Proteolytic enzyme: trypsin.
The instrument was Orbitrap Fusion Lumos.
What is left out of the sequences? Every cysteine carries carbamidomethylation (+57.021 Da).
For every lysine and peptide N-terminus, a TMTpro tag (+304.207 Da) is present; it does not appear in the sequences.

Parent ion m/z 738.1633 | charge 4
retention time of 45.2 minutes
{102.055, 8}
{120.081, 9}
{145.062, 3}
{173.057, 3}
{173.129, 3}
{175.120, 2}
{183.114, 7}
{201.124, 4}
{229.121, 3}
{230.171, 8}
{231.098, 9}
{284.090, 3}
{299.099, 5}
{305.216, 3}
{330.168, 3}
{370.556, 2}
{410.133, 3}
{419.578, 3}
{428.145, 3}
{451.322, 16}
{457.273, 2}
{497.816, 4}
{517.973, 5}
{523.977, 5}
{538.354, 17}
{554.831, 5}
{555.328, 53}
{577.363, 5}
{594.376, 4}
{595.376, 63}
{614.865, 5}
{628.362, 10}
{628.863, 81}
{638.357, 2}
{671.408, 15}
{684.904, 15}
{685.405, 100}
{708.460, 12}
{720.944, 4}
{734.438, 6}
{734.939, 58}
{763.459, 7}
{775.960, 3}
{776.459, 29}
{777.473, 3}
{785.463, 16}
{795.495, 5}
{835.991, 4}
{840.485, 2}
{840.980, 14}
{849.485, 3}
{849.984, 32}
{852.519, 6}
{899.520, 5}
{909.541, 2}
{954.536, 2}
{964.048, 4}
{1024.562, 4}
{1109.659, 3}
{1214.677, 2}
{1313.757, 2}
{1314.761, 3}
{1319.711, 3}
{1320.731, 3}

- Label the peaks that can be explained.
  451.322 = y1; 538.354 = y2; 595.376 = y3; 708.460 = y4; 795.495 = y5; 852.519 = y6; 909.541 = y7; 497.816 = b4^2; 1109.659 = b5; 555.328 = b5^2; 628.863 = b6^2; 685.405 = b7^2; 734.939 = b8^2; 785.463 = b9^2; 849.984 = b10^2; 899.520 = b11^2; 964.048 = b12^2; 577.363 = y3-H2O; 776.459 = b9-H2O^2; 840.980 = b10-H2O^2; 145.062 = internal GS; 173.129 = internal VT-CO; 183.114 = internal VT-H2O; 201.124 = internal VT; 229.121 = internal EV; 231.098 = internal TE; 330.168 = internal VTE; 102.055 = imm(E); 120.081 = imm(F); 305.216 = whole tag

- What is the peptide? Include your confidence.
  {"EKGADFLVTEVENGGSLGSK": "probable, 90%"}